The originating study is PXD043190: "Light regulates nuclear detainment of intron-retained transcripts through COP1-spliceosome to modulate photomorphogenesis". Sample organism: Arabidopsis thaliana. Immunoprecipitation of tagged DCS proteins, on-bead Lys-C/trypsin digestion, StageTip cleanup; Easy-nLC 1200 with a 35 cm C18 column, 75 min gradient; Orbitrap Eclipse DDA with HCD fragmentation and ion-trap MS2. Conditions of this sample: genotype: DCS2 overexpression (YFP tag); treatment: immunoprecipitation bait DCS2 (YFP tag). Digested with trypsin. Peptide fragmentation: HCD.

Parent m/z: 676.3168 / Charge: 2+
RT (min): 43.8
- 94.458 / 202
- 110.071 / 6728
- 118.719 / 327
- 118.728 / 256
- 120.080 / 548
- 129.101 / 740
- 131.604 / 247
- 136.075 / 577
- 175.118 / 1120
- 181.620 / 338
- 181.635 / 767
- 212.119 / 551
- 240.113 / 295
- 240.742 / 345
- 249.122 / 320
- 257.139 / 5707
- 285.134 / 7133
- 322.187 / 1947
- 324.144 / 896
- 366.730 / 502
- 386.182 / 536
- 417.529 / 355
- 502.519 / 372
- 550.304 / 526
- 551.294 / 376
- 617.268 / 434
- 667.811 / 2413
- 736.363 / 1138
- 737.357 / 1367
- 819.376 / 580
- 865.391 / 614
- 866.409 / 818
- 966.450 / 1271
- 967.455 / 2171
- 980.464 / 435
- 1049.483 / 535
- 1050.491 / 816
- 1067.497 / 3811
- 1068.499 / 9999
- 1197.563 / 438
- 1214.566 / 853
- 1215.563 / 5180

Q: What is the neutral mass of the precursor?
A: 1350.619 Da, i.e. (m/z − 1.00728) × 2.

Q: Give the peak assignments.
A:
mz,ion
110.071,immonium H
120.080,immonium F
175.118,y1
249.122,internal-FT
257.139,a2
285.134,b2
322.187,y2
386.182,b3
736.363,y6
966.450,y8
1049.483,y9-18
1067.497,y9
1214.566,y10

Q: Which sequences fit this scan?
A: HFTTEGEVEFR
Estimated probability: 0.99

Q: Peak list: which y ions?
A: y1, y2, y6, y8, y9 and y10.